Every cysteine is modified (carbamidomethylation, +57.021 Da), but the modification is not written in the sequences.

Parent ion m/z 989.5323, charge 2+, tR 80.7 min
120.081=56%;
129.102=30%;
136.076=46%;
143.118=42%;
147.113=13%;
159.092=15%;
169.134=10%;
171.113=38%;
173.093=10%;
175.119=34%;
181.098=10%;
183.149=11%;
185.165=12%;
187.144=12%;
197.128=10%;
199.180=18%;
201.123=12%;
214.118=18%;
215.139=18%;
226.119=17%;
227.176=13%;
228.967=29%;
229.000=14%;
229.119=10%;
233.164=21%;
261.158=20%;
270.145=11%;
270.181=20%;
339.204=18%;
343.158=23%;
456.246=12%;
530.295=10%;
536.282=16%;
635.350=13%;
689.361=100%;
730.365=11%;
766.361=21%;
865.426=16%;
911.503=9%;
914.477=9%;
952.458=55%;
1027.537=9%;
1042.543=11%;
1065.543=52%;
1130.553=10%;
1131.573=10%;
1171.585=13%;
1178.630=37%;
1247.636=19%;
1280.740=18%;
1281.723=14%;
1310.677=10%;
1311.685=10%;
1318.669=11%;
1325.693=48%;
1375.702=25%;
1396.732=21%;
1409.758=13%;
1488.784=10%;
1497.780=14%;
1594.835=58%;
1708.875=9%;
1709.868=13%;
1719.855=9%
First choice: GIVNPTAFLLSVSMMLER [99%]
PTMs: none
Formula: C88H148N22O25S2
Mass error: +3.7 ppm
Neutral mass: 1977.050 Da
Fragment matches: 120.081 -> imm(F) | 143.118 -> a2 | 171.113 -> b2 | 173.093 -> TA internal | 175.119 -> y1 | 199.180 -> LL-CO internal | 201.123 -> LS internal | 214.118 -> VN internal | 227.176 -> LL internal | 233.164 -> FL-CO internal | 261.158 -> FL internal | 270.145 -> PTA internal | 270.181 -> b3 | 530.295 -> PTAFL internal | 635.350 -> b7-H2O | 766.361 -> y6 | 865.426 -> y7 | 952.458 -> y8 | 1065.543 -> y9 | 1178.630 -> y10 | 1281.723 -> b13-H2O | 1325.693 -> y11 | 1396.732 -> y12 | 1497.780 -> y13 | 1594.835 -> y14 | 1708.875 -> y15 | 1709.868 -> y15 iso1

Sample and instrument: Sample conditions: organism: Metallosphaera javensis; material: whole cells; treatment: none (host monoculture). Protease used: trypsin. Tandem mass spectra were obtained on Orbitrap Exploris 480 by means of HCD fragmentation.